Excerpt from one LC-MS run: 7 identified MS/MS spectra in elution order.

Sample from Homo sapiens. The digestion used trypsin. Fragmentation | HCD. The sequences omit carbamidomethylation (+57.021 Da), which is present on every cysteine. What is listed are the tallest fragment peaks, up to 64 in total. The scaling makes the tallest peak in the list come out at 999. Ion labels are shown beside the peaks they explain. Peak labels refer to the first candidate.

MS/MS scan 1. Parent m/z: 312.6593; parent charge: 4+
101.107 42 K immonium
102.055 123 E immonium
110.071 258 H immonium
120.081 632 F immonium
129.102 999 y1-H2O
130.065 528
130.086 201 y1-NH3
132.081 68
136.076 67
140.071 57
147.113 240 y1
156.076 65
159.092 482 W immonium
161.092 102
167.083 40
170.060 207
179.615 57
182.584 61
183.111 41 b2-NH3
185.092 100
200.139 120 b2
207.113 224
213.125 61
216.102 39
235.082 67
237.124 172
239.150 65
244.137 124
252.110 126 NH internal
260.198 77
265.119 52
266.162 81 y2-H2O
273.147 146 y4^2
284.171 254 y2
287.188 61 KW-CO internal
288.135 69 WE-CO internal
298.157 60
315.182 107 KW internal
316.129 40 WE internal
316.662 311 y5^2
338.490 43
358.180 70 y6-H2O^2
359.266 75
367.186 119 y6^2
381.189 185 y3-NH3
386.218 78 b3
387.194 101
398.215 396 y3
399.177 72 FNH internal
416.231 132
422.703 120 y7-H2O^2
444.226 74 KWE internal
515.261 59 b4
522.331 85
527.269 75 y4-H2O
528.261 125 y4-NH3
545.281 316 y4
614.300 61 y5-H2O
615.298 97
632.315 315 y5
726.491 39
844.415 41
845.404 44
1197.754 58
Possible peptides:
- AKWETSFNHK	99%
Error: -1.1 ppm; Share of listed intensity explained: 68%

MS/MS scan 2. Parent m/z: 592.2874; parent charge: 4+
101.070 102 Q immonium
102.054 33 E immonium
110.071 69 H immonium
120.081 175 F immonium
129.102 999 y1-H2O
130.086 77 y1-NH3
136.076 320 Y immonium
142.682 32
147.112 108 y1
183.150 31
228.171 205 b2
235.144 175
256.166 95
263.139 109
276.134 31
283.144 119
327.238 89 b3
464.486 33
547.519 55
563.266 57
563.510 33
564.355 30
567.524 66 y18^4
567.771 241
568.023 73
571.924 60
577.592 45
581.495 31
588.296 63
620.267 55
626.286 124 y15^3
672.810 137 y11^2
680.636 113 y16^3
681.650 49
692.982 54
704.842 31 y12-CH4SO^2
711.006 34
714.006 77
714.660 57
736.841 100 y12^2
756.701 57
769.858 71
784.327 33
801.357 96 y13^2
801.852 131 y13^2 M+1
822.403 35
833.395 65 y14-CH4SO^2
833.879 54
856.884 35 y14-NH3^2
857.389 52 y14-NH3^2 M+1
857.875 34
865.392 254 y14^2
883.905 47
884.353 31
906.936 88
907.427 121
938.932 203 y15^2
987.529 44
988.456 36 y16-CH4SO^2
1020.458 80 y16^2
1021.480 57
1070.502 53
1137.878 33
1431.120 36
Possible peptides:
- VKVYFQEQGHGDRWNM[+15.9949]VEK	90%
Error: -2.9 ppm; Share of listed intensity explained: 60%

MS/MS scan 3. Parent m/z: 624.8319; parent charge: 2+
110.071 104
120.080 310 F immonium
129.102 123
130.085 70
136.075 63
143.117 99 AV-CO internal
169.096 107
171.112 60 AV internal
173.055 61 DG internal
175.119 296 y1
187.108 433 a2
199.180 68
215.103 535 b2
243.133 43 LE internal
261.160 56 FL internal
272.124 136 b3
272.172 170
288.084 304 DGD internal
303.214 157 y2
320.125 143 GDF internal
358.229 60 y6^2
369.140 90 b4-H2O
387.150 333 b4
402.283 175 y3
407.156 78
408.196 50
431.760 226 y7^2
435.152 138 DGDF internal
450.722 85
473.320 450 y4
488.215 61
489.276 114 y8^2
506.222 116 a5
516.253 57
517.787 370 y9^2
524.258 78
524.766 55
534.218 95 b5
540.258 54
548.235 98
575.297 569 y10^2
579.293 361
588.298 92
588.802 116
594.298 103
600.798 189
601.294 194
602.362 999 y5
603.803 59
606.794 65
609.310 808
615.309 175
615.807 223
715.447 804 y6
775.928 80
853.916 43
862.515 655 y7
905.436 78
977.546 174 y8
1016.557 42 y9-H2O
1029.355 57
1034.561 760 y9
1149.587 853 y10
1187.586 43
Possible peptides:
- VDGDFLEAVKR	99%
Error: -1.4 ppm; Share of listed intensity explained: 71%

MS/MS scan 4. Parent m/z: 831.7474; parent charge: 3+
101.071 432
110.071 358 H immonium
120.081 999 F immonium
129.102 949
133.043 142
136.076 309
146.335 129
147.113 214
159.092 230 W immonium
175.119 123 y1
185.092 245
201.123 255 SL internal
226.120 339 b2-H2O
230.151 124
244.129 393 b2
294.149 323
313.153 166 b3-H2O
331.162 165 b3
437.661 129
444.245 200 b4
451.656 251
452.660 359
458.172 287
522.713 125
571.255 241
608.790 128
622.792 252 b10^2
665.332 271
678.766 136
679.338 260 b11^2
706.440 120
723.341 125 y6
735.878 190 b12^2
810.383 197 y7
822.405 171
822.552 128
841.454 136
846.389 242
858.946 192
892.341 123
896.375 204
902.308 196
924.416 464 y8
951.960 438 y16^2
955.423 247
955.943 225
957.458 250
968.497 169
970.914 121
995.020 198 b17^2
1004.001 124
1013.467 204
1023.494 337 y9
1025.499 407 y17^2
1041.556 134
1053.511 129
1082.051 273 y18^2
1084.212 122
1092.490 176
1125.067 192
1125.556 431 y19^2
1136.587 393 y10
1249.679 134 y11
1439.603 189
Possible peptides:
- DKSLFWENSHLLVNSFADNTR	90%
Error: +4.8 ppm; Share of listed intensity explained: 46%

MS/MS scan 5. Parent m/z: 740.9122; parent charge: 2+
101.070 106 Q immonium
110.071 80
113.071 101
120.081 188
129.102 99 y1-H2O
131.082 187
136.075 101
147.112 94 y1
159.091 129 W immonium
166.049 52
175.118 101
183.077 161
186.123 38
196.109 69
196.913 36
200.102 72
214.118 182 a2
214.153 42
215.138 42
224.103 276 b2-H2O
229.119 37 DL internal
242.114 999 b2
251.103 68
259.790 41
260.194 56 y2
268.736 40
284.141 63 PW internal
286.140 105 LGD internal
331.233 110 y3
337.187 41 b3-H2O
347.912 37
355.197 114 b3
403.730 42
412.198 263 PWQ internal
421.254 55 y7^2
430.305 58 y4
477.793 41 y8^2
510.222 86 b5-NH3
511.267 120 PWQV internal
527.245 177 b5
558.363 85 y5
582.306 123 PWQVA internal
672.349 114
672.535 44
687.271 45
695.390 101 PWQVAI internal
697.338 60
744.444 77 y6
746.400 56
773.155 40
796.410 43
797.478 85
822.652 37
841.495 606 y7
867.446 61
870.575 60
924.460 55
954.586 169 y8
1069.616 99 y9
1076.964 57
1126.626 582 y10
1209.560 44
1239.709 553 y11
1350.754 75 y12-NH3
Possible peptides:
- [+42.0106]-AQLGDLPWQVAIK	99%
Error: +0.9 ppm; Share of listed intensity explained: 71%

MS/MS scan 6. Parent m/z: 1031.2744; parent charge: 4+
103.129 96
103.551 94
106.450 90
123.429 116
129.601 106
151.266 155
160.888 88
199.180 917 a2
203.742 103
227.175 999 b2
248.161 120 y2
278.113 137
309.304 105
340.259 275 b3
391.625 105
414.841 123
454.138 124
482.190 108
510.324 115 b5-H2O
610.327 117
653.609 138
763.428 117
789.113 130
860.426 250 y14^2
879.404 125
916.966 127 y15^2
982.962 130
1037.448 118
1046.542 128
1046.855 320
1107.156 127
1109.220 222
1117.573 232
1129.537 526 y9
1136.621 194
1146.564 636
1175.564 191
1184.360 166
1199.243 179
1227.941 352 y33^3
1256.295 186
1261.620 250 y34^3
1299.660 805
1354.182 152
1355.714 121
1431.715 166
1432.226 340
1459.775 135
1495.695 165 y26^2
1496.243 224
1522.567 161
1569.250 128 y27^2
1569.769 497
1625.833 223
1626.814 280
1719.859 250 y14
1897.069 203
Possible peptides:
- LILTSSASVIFEGVDIKNGTEDLPYAMKPIDYYTETK	90%
Error: -2.9 ppm; Share of listed intensity explained: 35%

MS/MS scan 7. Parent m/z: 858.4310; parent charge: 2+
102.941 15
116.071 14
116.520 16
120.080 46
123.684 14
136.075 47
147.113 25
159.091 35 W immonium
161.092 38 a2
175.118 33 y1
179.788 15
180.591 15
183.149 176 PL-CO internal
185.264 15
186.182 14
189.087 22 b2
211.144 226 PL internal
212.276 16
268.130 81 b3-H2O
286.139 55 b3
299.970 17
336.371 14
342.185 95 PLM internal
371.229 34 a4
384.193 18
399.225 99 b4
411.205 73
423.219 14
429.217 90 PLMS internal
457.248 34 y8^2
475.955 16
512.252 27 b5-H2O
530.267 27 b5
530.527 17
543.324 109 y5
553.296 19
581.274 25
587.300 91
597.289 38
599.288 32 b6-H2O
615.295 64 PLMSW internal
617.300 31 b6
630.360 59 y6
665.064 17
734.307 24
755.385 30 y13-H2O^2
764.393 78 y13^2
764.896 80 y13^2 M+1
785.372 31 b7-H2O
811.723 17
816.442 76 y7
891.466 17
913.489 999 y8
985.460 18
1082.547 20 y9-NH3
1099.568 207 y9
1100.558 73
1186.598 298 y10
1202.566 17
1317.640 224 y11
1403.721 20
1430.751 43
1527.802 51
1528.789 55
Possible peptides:
- STPLMSWPWSPSALR	99%
Error: -1.6 ppm; Share of listed intensity explained: 78%